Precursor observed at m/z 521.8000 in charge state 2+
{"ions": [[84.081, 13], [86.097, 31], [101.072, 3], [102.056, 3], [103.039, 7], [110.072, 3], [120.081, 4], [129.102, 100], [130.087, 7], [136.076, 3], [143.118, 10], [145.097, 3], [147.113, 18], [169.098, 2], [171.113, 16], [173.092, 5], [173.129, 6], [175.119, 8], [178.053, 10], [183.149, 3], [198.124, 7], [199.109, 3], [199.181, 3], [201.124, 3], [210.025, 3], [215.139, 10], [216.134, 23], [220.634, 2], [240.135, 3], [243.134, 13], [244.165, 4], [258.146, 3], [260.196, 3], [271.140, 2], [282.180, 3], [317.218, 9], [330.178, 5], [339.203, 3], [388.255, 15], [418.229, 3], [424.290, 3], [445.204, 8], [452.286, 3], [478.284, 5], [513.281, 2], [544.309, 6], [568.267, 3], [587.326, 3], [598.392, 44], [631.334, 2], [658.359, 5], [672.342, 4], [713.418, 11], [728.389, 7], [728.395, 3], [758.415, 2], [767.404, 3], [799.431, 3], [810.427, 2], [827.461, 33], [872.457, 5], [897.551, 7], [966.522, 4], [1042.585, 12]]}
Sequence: SKNDPIAGLK (99%)
Chemical formula: C45H79N13O15
Monoisotopic mass: 1041.5819 Da
Precursor mass error: +3.4 ppm
Matched intensity: 69%
Neutral mass: 1041.585 Da
Residues the ladder does not order: P5-I6
Marked peaks: 84.081 imm(K-NH3) | 86.097 imm(L/I) | 129.102 y1-H2O | 130.087 y1-NH3 | 143.118 internal-GL-CO | 147.113 y1 | 171.113 internal-GL | 198.124 b2-H2O | 199.109 b2-NH3 | 216.134 b2 | 260.196 y2 | 282.180 internal-PIA | 317.218 y3 | 330.178 b3 | 339.203 internal-PIAG | 388.255 y4 | 445.204 b4 | 452.286 internal-PIAGL | 478.284 y9++ | 513.281 p-NH3++ | 598.392 y6 | 713.418 y7 | 827.461 y8 | 1042.585 p

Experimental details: Organisms in this study: Chlamydomonas reinhardtii and Saccharomyces cerevisiae. Sample conditions: material: cell lysate; medium: full medium with 2% glucose; extract: GFP-Trap co-immunoprecipitation, on-bead tryptic digest. Digest: trypsin. Run on Q Exactive HF. Where isotope peaks gave a fragment's charge, it was converted to its singly charged m/z.